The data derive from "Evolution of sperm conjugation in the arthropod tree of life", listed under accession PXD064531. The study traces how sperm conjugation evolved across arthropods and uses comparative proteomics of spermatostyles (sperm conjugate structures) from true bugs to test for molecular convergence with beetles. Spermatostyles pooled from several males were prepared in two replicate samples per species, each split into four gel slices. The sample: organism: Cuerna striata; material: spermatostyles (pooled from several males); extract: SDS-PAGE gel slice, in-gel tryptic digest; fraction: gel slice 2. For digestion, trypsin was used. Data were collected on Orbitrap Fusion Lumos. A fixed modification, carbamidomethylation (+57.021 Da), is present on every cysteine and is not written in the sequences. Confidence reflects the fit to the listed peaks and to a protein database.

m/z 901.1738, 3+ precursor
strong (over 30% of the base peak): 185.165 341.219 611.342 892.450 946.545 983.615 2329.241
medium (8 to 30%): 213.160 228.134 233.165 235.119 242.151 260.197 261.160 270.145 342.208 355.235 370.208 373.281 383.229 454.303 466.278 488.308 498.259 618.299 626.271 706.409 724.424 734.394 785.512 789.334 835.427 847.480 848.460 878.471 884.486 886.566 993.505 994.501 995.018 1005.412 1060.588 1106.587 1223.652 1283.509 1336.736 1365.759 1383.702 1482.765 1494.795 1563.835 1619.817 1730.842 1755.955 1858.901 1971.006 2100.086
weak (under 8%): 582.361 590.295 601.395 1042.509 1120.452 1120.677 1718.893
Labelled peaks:
260.20 → y2
373.28 → y3
488.31 → y4
601.40 → y5
785.51 → y7
886.57 → y8
983.62 → y9
1120.68 → y10
1365.76 → y13
1755.96 → y16
213.16 → b2
341.22 → b3
454.30 → b4
582.36 → b5
847.48 → b7
946.55 → b8
1060.59 → b9
1223.65 → b10
1336.74 → b11
1494.80 → b13
1718.89 → b15
2329.24 → b21
1563.84 → b14-H2O
1971.01 → b18-NH3
185.17 → a2
228.13 → VQ internal
235.12 → HP internal
242.15 → QL internal
270.15 → PTA internal
370.21 → QLQ internal
383.23 → PTAL internal
611.34 → PTALID internal
Peptide call: IVQLQQHVNYLSASHPTALIDLIK, 0.99
Modified residues: none
Elemental formula: C123H201N33O35
Error: +1.2 ppm
Intensity explained: 61%
Bonds covered: 18 of 23
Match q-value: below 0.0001
Measured neutral mass: 2700.500 Da
Order not shown by the fragments: I1-V2, Q6-H7, S12-A13, A18-L19, I23-K24